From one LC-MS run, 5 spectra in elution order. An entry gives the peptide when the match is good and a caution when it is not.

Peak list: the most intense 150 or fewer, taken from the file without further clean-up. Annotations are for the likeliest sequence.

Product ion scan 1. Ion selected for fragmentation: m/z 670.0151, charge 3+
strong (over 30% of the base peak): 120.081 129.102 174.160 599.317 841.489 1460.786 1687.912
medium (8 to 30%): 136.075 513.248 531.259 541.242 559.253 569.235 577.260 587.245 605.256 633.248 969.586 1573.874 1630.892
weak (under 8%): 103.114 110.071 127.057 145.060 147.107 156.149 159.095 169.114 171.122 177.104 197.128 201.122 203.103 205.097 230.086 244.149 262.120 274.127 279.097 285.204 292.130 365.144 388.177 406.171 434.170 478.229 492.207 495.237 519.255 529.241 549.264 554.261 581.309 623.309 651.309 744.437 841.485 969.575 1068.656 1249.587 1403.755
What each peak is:
744.437 → y7+
841.489 → y8+
969.586 → y9+
1068.656 → y10+
1403.755 → y13+
1460.786 → y14+
1573.874 → y15+
1630.892 → y16+
1687.912 → y17+
434.170 → b5+
529.241 → b6-H2O+
587.245 → b7-NH3+
145.060 → a2+
292.130 → a3+
406.171 → a5+
262.120 → GFG internal
120.081 → Imm-F
136.075 → Imm-Y
Proposed peptide: N(+0.98)GFGGIGGDYVKPTALANVR at M+1
ID confidence: very likely, 90%
Monoisotopic mass: 2006.0221 Da
Intensity explained: 39%

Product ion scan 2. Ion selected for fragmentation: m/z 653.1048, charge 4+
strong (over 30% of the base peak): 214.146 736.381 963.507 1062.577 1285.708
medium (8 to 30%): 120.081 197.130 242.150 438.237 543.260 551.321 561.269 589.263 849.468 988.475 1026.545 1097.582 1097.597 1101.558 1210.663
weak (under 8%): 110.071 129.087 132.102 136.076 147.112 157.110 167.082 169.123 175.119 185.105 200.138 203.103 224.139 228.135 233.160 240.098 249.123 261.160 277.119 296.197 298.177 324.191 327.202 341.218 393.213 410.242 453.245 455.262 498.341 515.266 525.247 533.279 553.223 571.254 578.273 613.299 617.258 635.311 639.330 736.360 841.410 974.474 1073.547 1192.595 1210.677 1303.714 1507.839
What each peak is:
175.119 → y1+
498.341 → y4+
1026.545 → y9+
1097.582 → y10+
1210.663 → y11+
1507.839 → y14+
261.160 → b2+
988.475 → b8+
1101.558 → b9+
157.110 → y1-H2O+
110.071 → Imm-H
120.081 → Imm-F
136.076 → Imm-Y
Proposed peptide: FLDERPTEIPSILAGGYNHPLLR at M+1
ID confidence: very likely, 90%
Monoisotopic mass: 2607.3809 Da
Intensity explained: 16%

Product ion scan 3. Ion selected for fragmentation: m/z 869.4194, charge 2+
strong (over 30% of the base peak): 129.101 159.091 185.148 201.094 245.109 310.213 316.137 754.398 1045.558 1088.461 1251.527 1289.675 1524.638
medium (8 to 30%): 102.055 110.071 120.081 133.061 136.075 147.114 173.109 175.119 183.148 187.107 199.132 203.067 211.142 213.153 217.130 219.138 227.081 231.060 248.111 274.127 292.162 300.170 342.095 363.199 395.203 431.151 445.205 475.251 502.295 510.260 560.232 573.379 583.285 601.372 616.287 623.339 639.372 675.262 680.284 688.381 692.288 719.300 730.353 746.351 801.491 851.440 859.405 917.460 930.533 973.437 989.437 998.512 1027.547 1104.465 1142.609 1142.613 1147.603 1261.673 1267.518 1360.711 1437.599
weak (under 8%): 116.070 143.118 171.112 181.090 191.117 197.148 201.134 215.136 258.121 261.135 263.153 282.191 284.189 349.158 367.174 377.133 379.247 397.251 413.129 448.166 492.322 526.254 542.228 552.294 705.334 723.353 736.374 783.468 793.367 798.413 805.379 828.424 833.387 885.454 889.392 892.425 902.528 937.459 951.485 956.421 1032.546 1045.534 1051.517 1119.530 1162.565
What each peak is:
292.162 → b2+
502.295 → b4+
601.372 → b5+
801.491 → b7+
930.533 → b8+
1045.558 → b9+
1142.609 → b10+
1289.675 → b11+
1360.711 → b12+
231.060 → y2-H2O+
675.262 → y6-H2O+
783.468 → b7-H2O+
1027.547 → b9-H2O+
736.374 → b13-H2O++
573.379 → a5+
902.528 → a8+
310.213 → PIV internal
445.205 → PFAE internal
560.232 → PFAED internal
639.372 → PIVSIE internal
102.055 → Imm-E
120.081 → Imm-F
136.075 → Imm-Y
Proposed peptide: KYPIVSIEDPFAEDD
ID confidence: near certain, 99%
Monoisotopic mass: 1736.8145 Da
Intensity explained: 27%

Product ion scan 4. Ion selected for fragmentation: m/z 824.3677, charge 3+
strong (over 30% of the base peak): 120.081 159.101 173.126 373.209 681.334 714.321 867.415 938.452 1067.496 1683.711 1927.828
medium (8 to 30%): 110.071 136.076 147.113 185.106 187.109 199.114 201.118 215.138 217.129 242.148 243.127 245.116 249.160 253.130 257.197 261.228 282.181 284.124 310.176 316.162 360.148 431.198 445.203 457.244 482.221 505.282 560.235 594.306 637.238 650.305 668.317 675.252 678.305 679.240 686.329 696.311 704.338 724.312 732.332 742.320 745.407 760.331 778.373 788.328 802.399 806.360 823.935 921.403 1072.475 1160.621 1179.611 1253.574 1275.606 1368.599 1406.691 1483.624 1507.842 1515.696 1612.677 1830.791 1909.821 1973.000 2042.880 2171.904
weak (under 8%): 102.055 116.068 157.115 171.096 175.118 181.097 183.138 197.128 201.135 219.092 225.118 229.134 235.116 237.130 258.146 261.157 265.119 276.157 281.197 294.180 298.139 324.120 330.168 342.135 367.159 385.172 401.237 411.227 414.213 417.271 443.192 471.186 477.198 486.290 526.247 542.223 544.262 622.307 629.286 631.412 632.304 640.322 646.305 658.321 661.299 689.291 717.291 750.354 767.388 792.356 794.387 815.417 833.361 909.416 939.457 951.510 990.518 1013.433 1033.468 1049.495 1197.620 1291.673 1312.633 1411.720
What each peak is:
147.113 → y1+
310.176 → y2+
457.244 → y3+
594.306 → y4+
681.334 → y5+
867.415 → y6+
938.452 → y7+
1067.496 → y8+
1253.574 → y9+
1368.599 → y10+
1483.624 → y11+
742.320 → y11++
1612.677 → y12+
1683.711 → y13+
1830.791 → y14+
1927.828 → y15+
2042.880 → y16+
2171.904 → y17+
187.109 → b2+
544.262 → b5+
1049.495 → y8-H2O+
833.361 → y13-H2O++
1909.821 → y15-H2O+
282.181 → b3-H2O+
411.227 → b4-H2O+
526.247 → b5-H2O+
330.168 → SIE internal
560.235 → PFAED internal
102.055 → Imm-E
110.071 → Imm-H
120.081 → Imm-F
136.076 → Imm-Y
939.457 → y7+ isotope
Proposed peptide: VSIEDPFAEDDWEAWSHFYK
ID confidence: near certain, 99%
Monoisotopic mass: 2470.0754 Da
Intensity explained: 39%

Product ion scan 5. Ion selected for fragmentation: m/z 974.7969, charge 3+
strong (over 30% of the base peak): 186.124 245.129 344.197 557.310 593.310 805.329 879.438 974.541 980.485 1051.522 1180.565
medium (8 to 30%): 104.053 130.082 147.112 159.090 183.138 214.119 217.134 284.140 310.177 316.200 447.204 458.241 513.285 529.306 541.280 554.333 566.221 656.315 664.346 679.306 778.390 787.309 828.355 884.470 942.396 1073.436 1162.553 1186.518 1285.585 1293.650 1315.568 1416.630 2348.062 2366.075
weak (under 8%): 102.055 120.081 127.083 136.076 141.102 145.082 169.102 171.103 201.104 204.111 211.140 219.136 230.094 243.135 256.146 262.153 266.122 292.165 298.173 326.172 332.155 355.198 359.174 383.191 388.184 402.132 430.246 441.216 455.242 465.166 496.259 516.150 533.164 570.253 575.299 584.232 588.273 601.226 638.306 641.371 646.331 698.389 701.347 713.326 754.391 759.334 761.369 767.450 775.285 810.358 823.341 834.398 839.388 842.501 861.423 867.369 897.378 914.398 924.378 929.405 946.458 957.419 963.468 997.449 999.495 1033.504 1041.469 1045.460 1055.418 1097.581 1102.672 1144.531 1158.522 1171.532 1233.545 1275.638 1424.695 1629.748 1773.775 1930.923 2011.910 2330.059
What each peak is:
147.112 → y1+
310.177 → y2+
496.259 → y3+
593.310 → y4+
664.346 → y5+
778.390 → y6+
879.438 → y7+
980.485 → y8+
1051.522 → y9+
1180.565 → y10+
1293.650 → y11+
1424.695 → y12+
2366.075 → y21+
214.119 → b2+
458.241 → b4+
557.310 → b5+
767.450 → b7+
1097.581 → b10+
1629.748 → b15+
292.165 → y2-H2O+
575.299 → y4-H2O+
761.369 → y6-NH3+
861.423 → y7-H2O+
963.468 → y8-NH3+
1033.504 → y9-H2O+
1162.553 → y10-H2O+
1275.638 → y11-H2O+
997.449 → y17-H2O++
2348.062 → y21-H2O+
441.216 → b4-NH3+
186.124 → a2+
430.246 → a4+
217.134 → PF-CO internal
243.135 → IE internal
245.129 → PF internal
256.146 → PW-CO internal
284.140 → PW internal
344.197 → VPF internal
355.198 → PISG internal
359.174 → NMI internal
388.184 → ATTN internal
447.204 → PWY internal
541.280 → PISGW internal
554.333 → PFVPI internal
641.371 → PFVPIS internal
102.055 → Imm-E
104.053 → Imm-M
120.081 → Imm-F
136.076 → Imm-Y
159.090 → Imm-W
Proposed peptide: NVPFVPISGWN(+0.98)GDNMIEATTNAPWYK
ID confidence: likely, 80%
Not ruled out: NVPFVPISGWNGDN(+0.98)MIEATTNAPWYK - long shot, 15%
The site of the modification is ambiguous.

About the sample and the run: Enzyme: trypsin.